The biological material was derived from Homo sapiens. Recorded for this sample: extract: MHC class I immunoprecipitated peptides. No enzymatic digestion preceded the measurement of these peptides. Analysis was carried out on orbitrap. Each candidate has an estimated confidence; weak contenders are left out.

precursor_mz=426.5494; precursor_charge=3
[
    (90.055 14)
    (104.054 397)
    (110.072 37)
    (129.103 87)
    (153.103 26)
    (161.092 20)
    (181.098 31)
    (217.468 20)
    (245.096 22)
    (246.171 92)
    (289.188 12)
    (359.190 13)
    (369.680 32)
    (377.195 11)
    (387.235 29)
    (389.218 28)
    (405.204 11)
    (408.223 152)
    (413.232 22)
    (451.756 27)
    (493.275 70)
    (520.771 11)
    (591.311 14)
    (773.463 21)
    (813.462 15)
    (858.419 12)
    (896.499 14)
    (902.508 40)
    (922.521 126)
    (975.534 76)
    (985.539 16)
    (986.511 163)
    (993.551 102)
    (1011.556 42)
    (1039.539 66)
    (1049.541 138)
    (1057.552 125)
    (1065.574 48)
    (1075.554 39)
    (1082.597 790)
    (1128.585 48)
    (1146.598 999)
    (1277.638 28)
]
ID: MPM[Oxidation]EERKAKAA (50%); or M[Oxidation]PMEERKAKAA (50%)
The fragments leave the site open.
Protein match: Protein SDA1 homolog (SDAD1, Q9NVU7)
Position in protein: 533-543
Organism: Homo sapiens
Precursor neutral mass: 1276.626 Da
Interpreted peaks (best match): 90.055 y1 | 104.054 imm(M) | 161.092 y2 | 245.096 PM[Oxidation] internal | 289.188 y3 | 387.235 y7²⁺ | 451.756 y8²⁺ | 773.463 y7 | 902.508 y8 | 985.539 y9-CH4SO | 1049.541 y9 | 1082.597 y10-CH4SO | 1128.585 y10-H2O | 1146.598 y10 | 1277.638 precursor